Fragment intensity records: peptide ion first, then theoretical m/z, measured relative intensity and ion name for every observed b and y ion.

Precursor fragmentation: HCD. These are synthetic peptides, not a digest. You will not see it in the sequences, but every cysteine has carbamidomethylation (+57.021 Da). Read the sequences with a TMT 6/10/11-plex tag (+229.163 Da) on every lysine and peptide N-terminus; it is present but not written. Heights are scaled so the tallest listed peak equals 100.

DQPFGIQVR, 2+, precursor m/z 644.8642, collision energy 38
175.119 61 y1
258.169 2 y4++
274.187 7 y2
345.197 100 b1
402.246 7 y3
473.256 64 b2
515.330 3 y4
570.308 5 b3
572.352 10 y5
717.377 13 b4
719.420 6 y6
774.398 51 b5
816.473 38 y7
887.482 19 b6
944.531 43 y8
1015.541 13 b7

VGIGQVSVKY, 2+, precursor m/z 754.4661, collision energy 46
329.239 64 b1
386.260 100 b2
499.344 34 b3
539.339 51 y2
556.366 32 b4
638.407 17 y3
684.424 77 b5
725.440 25 y4
783.493 27 b6
824.508 23 y5
870.525 31 b7

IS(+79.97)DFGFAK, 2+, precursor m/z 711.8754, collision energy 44
343.254 55 b1
376.276 100 y1
447.313 53 y2
594.381 20 y3
651.403 40 y4
798.471 42 y5

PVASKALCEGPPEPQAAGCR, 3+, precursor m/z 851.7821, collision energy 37
175.119 18 y1
327.223 3 b1
335.150 3 y2
380.182 4 y7++
392.171 12 y3
426.291 25 b2
463.208 13 y4
471.313 23 b5++
497.328 18 b3
506.831 39 b6++
534.245 16 y5
541.756 24 y10++
563.373 37 b7++
584.361 7 b4
643.389 31 b8++
707.910 58 b9++
736.421 76 b10++
759.357 100 y7
784.947 11 b11++
888.399 5 y8
897.995 47 b13++
941.618 5 b5
985.452 26 y9
1010.551 5 b15++
1012.656 5 b6
1029.009 10 y17++
1064.527 12 y18++
1082.505 27 y10
1125.740 3 b7
1139.526 37 y11
1190.114 5 b19++
1268.569 8 y12
1414.813 4 b9
1428.599 11 y13
1541.683 5 y14
1612.721 4 y15

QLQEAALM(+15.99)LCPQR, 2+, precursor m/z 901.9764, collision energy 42
175.119 38 y1
303.178 2 y2
358.229 100 b1
400.230 42 y3
471.313 33 b2
560.261 7 y4
599.371 23 b3
673.345 8 y5
728.414 26 b4
799.451 23 b5
870.488 38 b6
983.572 7 b7

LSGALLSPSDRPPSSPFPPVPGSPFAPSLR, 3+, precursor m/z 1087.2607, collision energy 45
175.119 64 y1
288.203 9 y2
343.254 58 b1
375.235 4 y3
430.286 26 b2
472.288 33 y4
487.308 46 b3
543.325 14 y5
558.345 100 b4
661.367 3 y13++
663.883 3 b11++
671.429 77 b5
690.393 3 y6
784.513 45 b6
787.446 27 y7
847.967 6 b15++
871.545 34 b7
874.478 8 y8
931.500 12 y9
970.028 15 b17++
1018.554 8 b18++
1028.552 59 y10
1045.563 11 y20++
1170.657 12 b10
1224.674 25 y12
1321.726 34 y13
1468.795 4 y14
1565.848 11 y15
1836.964 3 y18
1934.017 5 y19

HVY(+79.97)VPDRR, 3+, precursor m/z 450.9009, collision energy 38
166.114 97 y2++
175.119 100 y1
184.118 11 b1++
223.627 10 y3++
272.154 72 y4++
321.688 12 y5++
331.220 23 y2
355.167 74 b3++
367.229 84 b1
466.298 69 b2
492.737 8 y7++
543.300 17 y4
709.327 36 b3
808.396 8 b4
1020.475 11 b6

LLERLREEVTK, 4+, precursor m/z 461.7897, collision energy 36
337.561 4 b6+++
343.254 19 b1
371.245 27 b4++
376.276 85 y1
380.575 12 b7+++
420.593 27 y8+++
423.589 38 b8+++
456.338 15 b2
477.323 100 y2
501.302 4 y10+++
552.335 27 y7++
576.392 19 y3
585.381 15 b3
634.880 12 b8++
705.434 8 y4

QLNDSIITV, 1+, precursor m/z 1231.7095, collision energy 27
358.229 18 b1
471.313 18 b2
585.356 13 b3
700.383 71 b4
787.415 34 b5
874.488 2 y8
900.499 92 b6
1013.583 100 b7
1114.631 39 b8

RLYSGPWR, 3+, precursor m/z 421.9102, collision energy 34
175.119 71 y1
193.639 29 b1++
229.629 29 y3++
403.740 100 b5++
452.266 43 b6++
458.251 29 y3
515.273 43 y4
545.306 14 b7++
602.305 43 y5

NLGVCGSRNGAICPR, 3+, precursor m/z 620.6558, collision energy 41
175.119 45 y1
272.172 34 y2
344.213 45 b1
432.202 22 y3
457.297 33 b2
514.319 100 b3
537.290 10 b8++
544.275 12 y10++
545.286 23 y4
613.387 64 b4
616.324 15 y5
622.822 19 b10++
624.290 7 y11++
658.341 90 b11++
673.345 55 y6
702.335 20 y13++
714.883 34 b12++
758.877 19 y14++
773.418 22 b5
787.388 62 y7
794.898 12 b13++
830.439 18 b6
843.424 19 b14++
917.471 11 b7

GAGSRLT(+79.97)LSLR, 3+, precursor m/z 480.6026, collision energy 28
175.119 57 y1
288.203 10 y2
329.695 64 b5++
375.235 35 y3
386.237 38 b6++
415.250 5 b3
476.744 22 b7++
488.319 100 y4
502.282 10 b4
576.802 11 b9++
577.308 8 y10++
633.344 5 b10++

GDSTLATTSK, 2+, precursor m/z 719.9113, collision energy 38
287.192 10 b1
376.276 20 y1
402.219 100 b2
463.308 17 y2
489.251 10 b3
564.355 21 y3
590.298 18 b4
665.403 20 y4
703.382 22 b5
736.440 26 y5
774.419 19 b6
849.524 9 y6
875.467 10 b7
950.572 7 y7
1037.604 46 y8
1152.631 6 y9

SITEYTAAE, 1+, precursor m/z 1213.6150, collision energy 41
317.202 100 b1
430.286 40 b2
531.334 39 b3
660.377 53 b4
823.440 7 b5
924.488 5 b6